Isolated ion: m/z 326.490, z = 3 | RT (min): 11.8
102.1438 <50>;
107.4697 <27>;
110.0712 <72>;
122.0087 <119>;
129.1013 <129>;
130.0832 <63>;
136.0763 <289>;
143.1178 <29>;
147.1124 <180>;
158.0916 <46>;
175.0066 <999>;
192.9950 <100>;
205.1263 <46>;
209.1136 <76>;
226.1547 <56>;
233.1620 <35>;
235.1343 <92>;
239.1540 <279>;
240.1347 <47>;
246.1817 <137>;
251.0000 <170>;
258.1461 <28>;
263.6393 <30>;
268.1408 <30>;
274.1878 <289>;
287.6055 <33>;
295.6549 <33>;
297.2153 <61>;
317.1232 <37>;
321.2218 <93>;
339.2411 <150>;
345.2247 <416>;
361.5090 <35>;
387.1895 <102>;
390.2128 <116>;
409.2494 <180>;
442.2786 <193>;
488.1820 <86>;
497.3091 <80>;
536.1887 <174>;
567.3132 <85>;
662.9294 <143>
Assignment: KEEC[Methylthio]PAVR
Posterior probability: 99%
PTMs: methylthio (MMTS) blocking on C4 | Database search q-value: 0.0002 | Measured neutral mass: 976.448 Da | Order not fixed by the main ion series: K1-E2, V7-R8
Fragment matches: 158.0916 = y1-NH3 | 240.1347 = b2-H2O | 258.1461 = b2 | 274.1878 = y2 | 317.1232 = b5^2 | 345.2247 = y3 | 387.1895 = b3 | 442.2786 = y4 | 536.1887 = b4

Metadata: Sampled organism(s): Acipenser baerii. The protease used was trypsin. Data acquired on Orbitrap Exploris 480.